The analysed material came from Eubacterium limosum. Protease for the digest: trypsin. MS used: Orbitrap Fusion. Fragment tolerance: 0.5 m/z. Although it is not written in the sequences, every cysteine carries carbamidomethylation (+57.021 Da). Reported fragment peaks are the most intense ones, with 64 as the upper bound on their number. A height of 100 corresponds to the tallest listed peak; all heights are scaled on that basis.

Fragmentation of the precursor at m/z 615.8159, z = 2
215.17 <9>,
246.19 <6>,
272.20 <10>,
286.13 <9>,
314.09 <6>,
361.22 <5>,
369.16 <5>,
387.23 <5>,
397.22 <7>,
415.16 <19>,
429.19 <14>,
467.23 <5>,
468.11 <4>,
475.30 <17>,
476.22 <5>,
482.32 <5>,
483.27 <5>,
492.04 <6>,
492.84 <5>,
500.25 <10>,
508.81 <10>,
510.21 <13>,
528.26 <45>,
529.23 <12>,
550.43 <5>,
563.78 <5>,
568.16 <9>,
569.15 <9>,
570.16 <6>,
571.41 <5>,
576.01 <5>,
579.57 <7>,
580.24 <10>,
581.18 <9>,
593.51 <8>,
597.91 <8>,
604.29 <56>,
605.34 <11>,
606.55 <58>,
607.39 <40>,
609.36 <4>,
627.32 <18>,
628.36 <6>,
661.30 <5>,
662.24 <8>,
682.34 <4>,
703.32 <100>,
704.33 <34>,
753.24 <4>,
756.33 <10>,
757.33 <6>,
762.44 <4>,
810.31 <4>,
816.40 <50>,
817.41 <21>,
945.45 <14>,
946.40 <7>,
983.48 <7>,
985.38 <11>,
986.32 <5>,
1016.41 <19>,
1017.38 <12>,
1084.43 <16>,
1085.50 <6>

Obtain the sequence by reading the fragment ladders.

The neutral mass of the precursor (m/z 615.8159, 2+) is 1229.617 Da.

With water plus a proton (19.018) as the starting point, the y ladder from the C-terminus reads:
y2 246.19: +227.17 = possibly A + R, or K/Q + V, or L/I + N (order not shown)
y3 361.22: +115.03 = D
y4 475.30: +114.08 = N
y5 604.29: +128.99 = E
y6 703.32: +99.03 = V
y7 816.40: +113.08 = L/I
y8 945.45: +129.05 = E
y9 1016.41: +70.96 = A
From the end of the y ladder to the whole peptide (MH+): 214.21 = possibly D + V, or L/I + T (order not shown)

b series, reading in from the N-terminus, initial value a proton (1.007):
b2 215.17: +214.16 = possibly D + V, or L/I + T (order not shown)
b3 286.13: +70.96 = A
b4 415.16: +129.03 = E
b5 528.26: +113.10 = L/I
b6 627.32: +99.06 = V
b7 756.33: +129.01 = E
b9 985.38: +229.05 = possibly D + N, or K/Q + T (order not shown)
b10 1084.43: +99.05 = V
Final b -> MH+ less water: 128.18 = K/Q

So far the sequence reads (214.16 Da)AELVENDV(K/Q), with masses in place of the unread parts. Any L could be I.

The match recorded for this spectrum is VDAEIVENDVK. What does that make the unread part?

The gap of 214.16 is VD, calculated 214.095.
Peptide mass: 1229.614 Da (calculated).

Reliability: 99%
Annotated peaks: 215.17 is b2, 246.19 is y2, 286.13 is b3, 361.22 is y3, 387.23 is a4, 397.22 is b4-H2O, 415.16 is b4, 475.30 is y4, 476.22 is y4 iso1, 508.81 is y9++, 510.21 is b5-H2O, 528.26 is b5, 529.23 is b5 iso1, 604.29 is y5, 605.34 is y5 iso1, 606.55 is prec-H2O++, 609.36 is b6-H2O, 627.32 is b6, 628.36 is b6 iso1, 703.32 is y6, 704.33 is y6 iso1, 756.33 is b7, 757.33 is b7 iso1, 816.40 is y7, 817.41 is y7 iso1, 945.45 is y8, 946.40 is y8 iso1, 985.38 is b9, 986.32 is b9 iso1, 1016.41 is y9, 1017.38 is y9 iso1, 1084.43 is b10, 1085.50 is b10 iso1